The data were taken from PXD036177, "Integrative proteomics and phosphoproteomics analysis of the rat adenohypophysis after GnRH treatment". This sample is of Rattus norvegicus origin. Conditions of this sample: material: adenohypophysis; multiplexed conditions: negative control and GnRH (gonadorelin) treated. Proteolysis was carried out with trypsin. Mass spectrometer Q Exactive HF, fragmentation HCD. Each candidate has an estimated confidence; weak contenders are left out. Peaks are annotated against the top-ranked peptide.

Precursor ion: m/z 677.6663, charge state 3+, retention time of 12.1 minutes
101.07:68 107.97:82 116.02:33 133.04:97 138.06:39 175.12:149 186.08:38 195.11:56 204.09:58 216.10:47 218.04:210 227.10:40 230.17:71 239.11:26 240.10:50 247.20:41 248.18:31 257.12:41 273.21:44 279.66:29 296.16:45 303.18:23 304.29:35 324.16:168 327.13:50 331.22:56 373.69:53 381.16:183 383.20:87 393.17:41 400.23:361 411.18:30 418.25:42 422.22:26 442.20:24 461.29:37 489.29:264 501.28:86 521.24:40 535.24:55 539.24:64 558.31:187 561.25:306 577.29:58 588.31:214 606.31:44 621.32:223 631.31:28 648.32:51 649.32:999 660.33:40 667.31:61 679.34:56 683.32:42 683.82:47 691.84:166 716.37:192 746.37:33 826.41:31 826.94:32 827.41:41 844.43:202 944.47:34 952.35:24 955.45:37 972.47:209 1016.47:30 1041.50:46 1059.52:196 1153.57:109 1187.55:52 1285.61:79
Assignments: 175.12 -> y1, 303.18 -> y2, 400.23 -> y3, 501.28 -> y4, 588.31 -> y5, 716.37 -> y6, 844.43 -> y7, 1285.61 -> y11, 691.84 -> y12^2, 331.22 -> b1, 418.25 -> b2, 489.29 -> b3, 649.32 -> b4, 746.37 -> b5, 972.47 -> b7, 1059.52 -> b8, 1187.55 -> b9, 383.20 -> y3-17, 826.41 -> y7-18, 827.41 -> y7-17, 955.45 -> y8-17, 683.32 -> y12-17^2, 631.31 -> b4-18, 1041.50 -> b8-18, 461.29 -> a3, 621.32 -> a4, 944.47 -> a7, 195.11 -> internal PP, 216.10 -> internal SQ, 227.10 -> internal PE, 257.12 -> internal QQ, 324.16 -> internal PPE, 539.24 -> internal PPESQ, 667.31 -> internal PPESQQ, 101.07 -> imm Q, 133.04 -> imm C(cam), 230.17 -> intact tag, 683.82 -> y12-17^2 iso1
Sequence: (+229.16)-TSAC(+57.02)PPESQQQSTPQR
Conf.: 99%
Modifications: a TMT 6/10/11-plex tag on the N-terminus and carbamidomethylation on C4
Monoisotopic mass: 2029.9690 Da
Explained intensity: 68%
Bond coverage: 14 of 15
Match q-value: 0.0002